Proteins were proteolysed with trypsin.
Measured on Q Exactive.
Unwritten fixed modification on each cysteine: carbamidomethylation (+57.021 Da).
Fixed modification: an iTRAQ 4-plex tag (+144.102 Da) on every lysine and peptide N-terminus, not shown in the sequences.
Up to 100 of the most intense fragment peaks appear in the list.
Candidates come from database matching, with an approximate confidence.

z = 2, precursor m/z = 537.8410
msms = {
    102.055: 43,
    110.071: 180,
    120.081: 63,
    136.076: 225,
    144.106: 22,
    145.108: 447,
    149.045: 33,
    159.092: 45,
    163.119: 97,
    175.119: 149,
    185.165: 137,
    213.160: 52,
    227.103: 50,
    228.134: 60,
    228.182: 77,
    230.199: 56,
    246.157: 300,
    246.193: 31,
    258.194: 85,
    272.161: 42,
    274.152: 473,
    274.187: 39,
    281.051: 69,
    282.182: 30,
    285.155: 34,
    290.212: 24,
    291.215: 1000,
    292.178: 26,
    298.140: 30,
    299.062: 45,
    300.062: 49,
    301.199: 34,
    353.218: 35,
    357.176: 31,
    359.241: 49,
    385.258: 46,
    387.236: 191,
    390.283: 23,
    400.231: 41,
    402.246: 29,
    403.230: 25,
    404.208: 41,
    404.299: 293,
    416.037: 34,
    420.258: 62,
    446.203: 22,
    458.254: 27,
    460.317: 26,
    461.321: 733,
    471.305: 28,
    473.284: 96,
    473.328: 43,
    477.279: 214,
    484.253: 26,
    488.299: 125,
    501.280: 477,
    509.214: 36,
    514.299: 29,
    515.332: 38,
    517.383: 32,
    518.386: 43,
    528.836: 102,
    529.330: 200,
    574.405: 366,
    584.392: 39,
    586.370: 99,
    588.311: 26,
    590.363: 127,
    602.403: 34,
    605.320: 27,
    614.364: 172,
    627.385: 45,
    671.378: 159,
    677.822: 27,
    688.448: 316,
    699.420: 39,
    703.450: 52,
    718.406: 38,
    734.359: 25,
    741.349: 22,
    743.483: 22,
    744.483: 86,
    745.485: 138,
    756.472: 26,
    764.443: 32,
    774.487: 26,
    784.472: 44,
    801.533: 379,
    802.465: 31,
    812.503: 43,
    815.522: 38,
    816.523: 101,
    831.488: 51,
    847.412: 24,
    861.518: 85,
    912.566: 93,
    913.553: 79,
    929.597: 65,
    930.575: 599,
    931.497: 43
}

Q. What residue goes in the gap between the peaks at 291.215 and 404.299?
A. The step is 113.084; leucine or isoleucine (L/I) has residue mass 113.084 and matches it.

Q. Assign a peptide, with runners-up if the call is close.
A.
#1 ELNLGLK 99%

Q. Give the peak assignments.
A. imm(E) 102.06, tag ion 145.11, int. LN 228.13, a1 246.16, b1 274.15, y1-NH3 274.19, int. NLG 285.16, y1 291.22, a2 359.24, b2 387.24, y2 404.30, y3 461.32, a3 473.28, b3-NH3 484.25, b3 501.28, precursor-H2O²⁺ 528.84, precursor-NH3²⁺ 529.33, y4 574.41, a4 586.37, b4 614.36, y5 688.45, a6 756.47, b6 784.47, y6 801.53

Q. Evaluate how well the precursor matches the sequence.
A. The computed m/z is 537.8417; the error is therefore -1.3 ppm.